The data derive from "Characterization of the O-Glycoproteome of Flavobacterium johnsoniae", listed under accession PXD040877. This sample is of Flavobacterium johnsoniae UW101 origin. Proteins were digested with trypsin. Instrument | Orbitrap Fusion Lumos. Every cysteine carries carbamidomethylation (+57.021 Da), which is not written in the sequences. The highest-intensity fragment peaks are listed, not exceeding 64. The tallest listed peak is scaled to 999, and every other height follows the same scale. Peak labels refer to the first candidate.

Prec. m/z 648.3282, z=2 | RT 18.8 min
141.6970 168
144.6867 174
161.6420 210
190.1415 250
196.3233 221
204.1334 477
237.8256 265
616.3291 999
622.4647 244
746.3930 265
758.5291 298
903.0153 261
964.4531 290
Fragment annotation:
204.1334 y(2)
616.3291 prec-CH4SO++
746.3930 b(6)
964.4531 b(8)
Sequences that fit:
1) YRAQVQAM(+15.99)QGK [0.90]
Modified residues: oxidation on M8
Elemental formula: C54H90N18O17S
Calculated monoisotopic mass: 1294.6452 Da
Mass error: -2.6 ppm
Matched intensity: 49%
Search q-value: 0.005
Species: Flavobacterium johnsoniae